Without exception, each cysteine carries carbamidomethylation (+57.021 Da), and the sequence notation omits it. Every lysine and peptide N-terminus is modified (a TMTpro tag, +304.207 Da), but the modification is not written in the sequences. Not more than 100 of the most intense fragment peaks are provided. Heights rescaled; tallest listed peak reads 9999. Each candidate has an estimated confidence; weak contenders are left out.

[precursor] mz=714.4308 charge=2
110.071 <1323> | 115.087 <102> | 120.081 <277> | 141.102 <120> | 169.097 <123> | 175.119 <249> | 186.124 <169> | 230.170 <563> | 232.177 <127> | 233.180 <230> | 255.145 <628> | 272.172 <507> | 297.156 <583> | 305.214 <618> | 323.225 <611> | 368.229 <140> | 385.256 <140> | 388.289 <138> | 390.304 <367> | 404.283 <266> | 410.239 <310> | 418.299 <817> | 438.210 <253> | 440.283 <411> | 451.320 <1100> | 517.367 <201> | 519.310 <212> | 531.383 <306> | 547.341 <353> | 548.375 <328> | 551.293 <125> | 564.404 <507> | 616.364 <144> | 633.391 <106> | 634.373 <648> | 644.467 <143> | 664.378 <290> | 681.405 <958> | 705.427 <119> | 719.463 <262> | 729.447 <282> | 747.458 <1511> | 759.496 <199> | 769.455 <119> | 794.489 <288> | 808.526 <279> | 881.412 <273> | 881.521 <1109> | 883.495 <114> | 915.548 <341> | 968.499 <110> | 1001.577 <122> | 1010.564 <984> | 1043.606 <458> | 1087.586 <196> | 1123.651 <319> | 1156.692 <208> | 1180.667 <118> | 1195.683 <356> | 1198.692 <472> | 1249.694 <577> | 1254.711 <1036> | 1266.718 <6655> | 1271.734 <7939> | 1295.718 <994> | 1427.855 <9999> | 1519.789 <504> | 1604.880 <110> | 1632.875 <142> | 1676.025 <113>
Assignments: [(175.12, "y1"), (255.15, "y2-NH3"), (272.17, "y2"), (297.16, "int(PAQ)"), (305.21, "cleaved tag"), (368.23, "y3-NH3"), (385.26, "y3"), (390.30, "a1"), (410.24, "int(LPAQ)"), (418.30, "b1"), (547.34, "b2"), (616.36, "b3-H2O"), (634.37, "b3"), (664.38, "y6-NH3"), (681.41, "y6"), (705.43, "precursor-H2O²⁺"), (719.46, "a4"), (729.45, "b4-H2O"), (747.46, "b4"), (794.49, "y7"), (881.52, "y8"), (915.55, "b6"), (1010.56, "y9"), (1043.61, "b7"), (1156.69, "b8"), (1427.86, "precursor")]
Proposed sequence: LESLPAQLPR
Posterior probability: 99%
Runners-up: none
Mods: only the fixed ones
Formula: C58[13C]7H111N15[15N]2O18
Matched intensity: 44%
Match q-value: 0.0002
Measured neutral mass: 1426.847 Da

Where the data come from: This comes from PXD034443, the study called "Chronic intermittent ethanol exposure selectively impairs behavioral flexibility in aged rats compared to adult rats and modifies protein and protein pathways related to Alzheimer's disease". The origin of the sample is Rattus norvegicus. The sample: material: hippocampus; time: young adult (8 weeks old at start); tmt mix: ethanol gavage and water gavage rats; fraction: 7. Proteolytic enzyme: trypsin. Acquired on Q Exactive HF.